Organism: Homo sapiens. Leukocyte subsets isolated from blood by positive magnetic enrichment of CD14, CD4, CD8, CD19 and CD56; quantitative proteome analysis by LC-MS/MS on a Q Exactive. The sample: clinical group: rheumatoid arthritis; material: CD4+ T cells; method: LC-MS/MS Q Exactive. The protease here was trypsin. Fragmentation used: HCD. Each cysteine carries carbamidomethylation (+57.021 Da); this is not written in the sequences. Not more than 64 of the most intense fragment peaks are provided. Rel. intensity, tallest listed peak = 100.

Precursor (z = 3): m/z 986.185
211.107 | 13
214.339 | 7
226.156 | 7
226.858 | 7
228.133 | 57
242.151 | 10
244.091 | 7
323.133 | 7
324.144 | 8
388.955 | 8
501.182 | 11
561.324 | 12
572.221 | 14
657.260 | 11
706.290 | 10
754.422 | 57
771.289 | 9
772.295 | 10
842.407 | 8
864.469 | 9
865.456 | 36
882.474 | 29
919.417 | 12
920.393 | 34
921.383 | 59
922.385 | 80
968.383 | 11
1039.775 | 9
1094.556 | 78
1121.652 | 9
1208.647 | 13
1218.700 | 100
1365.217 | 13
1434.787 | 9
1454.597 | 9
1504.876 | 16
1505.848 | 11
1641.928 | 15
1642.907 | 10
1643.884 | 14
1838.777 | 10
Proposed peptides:
  NLSSDDANVLVWHALLLPDQPPYHLK isolated at M+1 - 55%
Annotation:
211.107 | 13 = b2-NH3
214.339 | 7 = ?
226.156 | 7 = ?
226.858 | 7 = ?
228.133 | 57 = b2
242.151 | 10 = ?
244.091 | 7 = ?
323.133 | 7 = ?
324.144 | 8 = ?
388.955 | 8 = ?
501.182 | 11 = ?
561.324 | 12 = ?
572.221 | 14 = ?
657.260 | 11 = ?
706.290 | 10 = ?
754.422 | 57 = y6
771.289 | 9 = ?
772.295 | 10 = ?
842.407 | 8 = ?
864.469 | 9 = ?
865.456 | 36 = y7-NH3
882.474 | 29 = y7
919.417 | 12 = ?
920.393 | 34 = ?
921.383 | 59 = ?
922.385 | 80 = ?
968.383 | 11 = ?
1039.775 | 9 = ?
1094.556 | 78 = y9
1121.652 | 9 = ?
1208.647 | 13 = ?
1218.700 | 100 = ?
1365.217 | 13 = ?
1434.787 | 9 = ?
1454.597 | 9 = ?
1504.876 | 16 = y13
1505.848 | 11 = ?
1641.928 | 15 = y14
1642.907 | 10 = ?
1643.884 | 14 = ?
1838.777 | 10 = ?